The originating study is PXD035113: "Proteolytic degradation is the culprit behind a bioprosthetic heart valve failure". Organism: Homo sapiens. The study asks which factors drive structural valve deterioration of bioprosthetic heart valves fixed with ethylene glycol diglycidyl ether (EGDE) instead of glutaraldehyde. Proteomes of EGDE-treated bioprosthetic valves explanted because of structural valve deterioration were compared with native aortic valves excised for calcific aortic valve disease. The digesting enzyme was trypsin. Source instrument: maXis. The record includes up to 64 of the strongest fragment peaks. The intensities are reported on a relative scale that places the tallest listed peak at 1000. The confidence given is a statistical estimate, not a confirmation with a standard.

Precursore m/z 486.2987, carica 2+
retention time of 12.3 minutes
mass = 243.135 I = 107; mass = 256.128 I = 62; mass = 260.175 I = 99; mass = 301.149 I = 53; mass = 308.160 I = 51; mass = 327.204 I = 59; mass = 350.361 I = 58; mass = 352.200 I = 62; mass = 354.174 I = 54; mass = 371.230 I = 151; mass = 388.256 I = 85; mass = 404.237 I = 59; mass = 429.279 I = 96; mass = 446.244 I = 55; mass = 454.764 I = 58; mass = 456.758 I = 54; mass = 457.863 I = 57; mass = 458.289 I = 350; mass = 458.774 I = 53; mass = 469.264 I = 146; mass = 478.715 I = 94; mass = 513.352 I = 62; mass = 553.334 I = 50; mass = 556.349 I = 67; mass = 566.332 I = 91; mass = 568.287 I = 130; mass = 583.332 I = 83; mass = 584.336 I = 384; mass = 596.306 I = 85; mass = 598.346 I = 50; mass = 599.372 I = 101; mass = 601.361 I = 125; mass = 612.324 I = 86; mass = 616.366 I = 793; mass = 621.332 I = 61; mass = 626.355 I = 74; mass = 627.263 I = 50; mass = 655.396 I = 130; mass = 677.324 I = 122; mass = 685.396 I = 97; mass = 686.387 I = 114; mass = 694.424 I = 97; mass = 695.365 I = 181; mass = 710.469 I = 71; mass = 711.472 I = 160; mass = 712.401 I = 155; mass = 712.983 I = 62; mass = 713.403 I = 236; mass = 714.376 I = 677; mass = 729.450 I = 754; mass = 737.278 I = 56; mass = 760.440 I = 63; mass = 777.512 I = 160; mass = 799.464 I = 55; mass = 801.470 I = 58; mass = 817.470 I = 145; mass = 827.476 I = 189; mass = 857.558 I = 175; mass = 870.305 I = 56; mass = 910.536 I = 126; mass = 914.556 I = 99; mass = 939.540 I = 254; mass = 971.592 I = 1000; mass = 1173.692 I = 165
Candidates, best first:
1. GGKIEVQLK - high
Modified residues: none
Calculated mass: 970.5811 Da
Precursor mass error: +1.8 ppm
Backbone bonds with an ion: 7 of 8
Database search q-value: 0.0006
Precursor neutral mass: 970.583 Da
Order not shown by the fragments: L8-K9
Peak labels:
971.592 precursor
616.366 y5
729.450 y6
584.336 b6
695.365 b7-NH3
857.558 y7
712.401 b7
371.230 y3-NH3
243.135 b5^2+
914.556 y8
429.279 y7^2+
566.332 b6-H2O
388.256 y3
556.349 a6
404.237 b8-H2O^2+
598.346 y5-H2O